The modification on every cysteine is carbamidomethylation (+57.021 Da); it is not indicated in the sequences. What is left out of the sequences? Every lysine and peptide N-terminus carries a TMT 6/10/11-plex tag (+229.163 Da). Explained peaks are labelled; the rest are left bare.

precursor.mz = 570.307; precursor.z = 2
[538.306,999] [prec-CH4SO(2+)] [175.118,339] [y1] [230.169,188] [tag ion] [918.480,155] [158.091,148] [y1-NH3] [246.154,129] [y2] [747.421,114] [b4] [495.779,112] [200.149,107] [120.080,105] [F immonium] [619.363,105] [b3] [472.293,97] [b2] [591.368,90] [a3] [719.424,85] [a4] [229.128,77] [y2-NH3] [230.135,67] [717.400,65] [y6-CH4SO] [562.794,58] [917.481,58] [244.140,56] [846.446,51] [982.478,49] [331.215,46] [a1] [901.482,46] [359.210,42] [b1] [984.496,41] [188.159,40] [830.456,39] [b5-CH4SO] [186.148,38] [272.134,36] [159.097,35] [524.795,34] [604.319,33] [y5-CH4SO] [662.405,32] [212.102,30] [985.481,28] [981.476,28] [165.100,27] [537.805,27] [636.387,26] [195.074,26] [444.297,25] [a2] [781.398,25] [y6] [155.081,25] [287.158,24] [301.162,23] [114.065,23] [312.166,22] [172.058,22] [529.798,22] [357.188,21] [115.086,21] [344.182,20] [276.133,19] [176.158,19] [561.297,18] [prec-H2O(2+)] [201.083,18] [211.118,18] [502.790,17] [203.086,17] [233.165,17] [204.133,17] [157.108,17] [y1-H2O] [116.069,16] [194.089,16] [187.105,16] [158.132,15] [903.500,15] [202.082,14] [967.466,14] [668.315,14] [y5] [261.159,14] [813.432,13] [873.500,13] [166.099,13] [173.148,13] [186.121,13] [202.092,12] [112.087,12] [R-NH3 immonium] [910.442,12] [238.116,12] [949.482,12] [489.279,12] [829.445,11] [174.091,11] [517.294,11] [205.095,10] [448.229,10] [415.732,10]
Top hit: ELFQM(+15.99)AR (confidence 95%)
PTMs: oxidation on M5; Theoretical neutral mass: 1138.6008 Da; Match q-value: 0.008; Protein: Regulatory particle triple-A ATPase subunit 1 (HaLaN_24224, A0A6A0A276)

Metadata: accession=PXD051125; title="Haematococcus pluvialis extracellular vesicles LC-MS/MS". Recorded for this sample: organism: Haematococcus pluvialis; material: extracellular vesicles from culture medium; treatment: high light (350 µmol/m2/s) and sodium acetate (45 mM) stress; extract: exosome protein extraction kit, tryptic peptides; method: TMT labelling, HPLC fractionation, LC-MS/MS. Enzymatic digestion was performed using trypsin.